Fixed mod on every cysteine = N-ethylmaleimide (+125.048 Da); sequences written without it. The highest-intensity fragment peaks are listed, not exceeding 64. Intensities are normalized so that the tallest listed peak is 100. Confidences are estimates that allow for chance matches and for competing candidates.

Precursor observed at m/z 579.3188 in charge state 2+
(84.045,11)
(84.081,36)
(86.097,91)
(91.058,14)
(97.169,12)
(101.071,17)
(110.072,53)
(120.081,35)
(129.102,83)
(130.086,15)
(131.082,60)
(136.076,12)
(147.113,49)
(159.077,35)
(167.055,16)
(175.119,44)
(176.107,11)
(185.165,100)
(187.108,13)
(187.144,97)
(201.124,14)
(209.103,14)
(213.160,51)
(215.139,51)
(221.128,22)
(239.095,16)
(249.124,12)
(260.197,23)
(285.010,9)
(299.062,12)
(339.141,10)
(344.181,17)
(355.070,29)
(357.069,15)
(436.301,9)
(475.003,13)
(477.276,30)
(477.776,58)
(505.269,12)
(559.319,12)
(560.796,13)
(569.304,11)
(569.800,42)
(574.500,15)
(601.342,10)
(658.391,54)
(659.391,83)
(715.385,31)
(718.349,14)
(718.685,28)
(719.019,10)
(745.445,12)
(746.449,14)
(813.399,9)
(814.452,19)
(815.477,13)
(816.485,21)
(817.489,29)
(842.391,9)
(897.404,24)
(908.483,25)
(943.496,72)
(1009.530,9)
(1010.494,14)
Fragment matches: 175.119 y1 +R; 601.342 y5; 715.385 y6 +N; 814.452 y7 +V; 943.496 y8 +E; 215.139 b2 +TI; 344.181 b3 +E; 187.144 a2; 84.045 E-H2O immonium; 86.097 L/I immonium; 101.071 Q immonium
Assignment: TIEVNAQVQR
Confidence in the match: 99%
Calculated monoisotopic mass: 1156.6200 Da; Mass error: +2.6 ppm; Intensity explained: 25%; Cleavages seen: 5 of 9; Protein: Probable cleavage and polyadenylation specificity factor subunit 2 (Cpsf100, Q9V3D6); Observed mass: 1156.623 Da; Residues the ladder does not order: T1-I2, A6-Q9

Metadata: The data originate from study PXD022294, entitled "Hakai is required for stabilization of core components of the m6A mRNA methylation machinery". The material is from Drosophila melanogaster. Experimental condition: strain: S2R+; material: cells; genotype: control knockdown (lacZ dsRNA). Cleavage enzyme: trypsin. Run on Q Exactive Plus, fragmented with HCD.